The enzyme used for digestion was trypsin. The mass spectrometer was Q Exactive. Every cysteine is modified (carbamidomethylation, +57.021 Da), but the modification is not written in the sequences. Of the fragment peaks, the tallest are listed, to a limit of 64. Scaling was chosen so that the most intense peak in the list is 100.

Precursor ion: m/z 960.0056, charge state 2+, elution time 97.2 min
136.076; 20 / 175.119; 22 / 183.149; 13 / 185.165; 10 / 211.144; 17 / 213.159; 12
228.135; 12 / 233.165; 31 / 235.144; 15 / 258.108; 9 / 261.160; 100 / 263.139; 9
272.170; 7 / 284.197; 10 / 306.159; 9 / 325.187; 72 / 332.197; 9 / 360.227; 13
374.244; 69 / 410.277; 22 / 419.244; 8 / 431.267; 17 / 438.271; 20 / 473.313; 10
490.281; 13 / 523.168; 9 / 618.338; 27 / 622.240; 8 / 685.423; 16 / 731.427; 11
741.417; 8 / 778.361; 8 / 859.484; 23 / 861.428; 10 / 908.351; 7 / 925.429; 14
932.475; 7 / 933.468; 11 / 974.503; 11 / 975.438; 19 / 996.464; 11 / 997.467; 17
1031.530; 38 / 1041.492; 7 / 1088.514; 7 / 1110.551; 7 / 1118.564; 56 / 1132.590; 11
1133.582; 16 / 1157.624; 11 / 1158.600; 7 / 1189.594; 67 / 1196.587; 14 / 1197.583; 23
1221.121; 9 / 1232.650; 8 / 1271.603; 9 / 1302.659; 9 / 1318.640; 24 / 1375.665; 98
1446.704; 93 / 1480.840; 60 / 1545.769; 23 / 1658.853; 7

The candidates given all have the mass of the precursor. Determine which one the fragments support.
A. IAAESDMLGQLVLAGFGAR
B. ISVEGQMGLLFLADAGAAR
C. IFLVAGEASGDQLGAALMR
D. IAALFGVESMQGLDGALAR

C, which is IFLVAGEASGDQLGAALMR.

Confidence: 0.99
Assignments:
ion	m/z
b2	261.160
y14	1375.665
y15	1446.704
b3	374.244
y12	1189.594
y11	1118.564
y10	1031.530
a2	233.165
y6	618.338
y13	1318.640
y16	1545.769
y8	859.484
y1	175.119
int(FLVA)	431.267
int(FLV)	360.227
y4	490.281
int(VAG)	228.135
int(LV)	213.159
y9	974.503
y7	731.427
b4	473.313
int(LV-CO)	185.165
int(LVA)	284.197
int(AGE)	258.108
y2	306.159
y3	419.244
y17	1658.853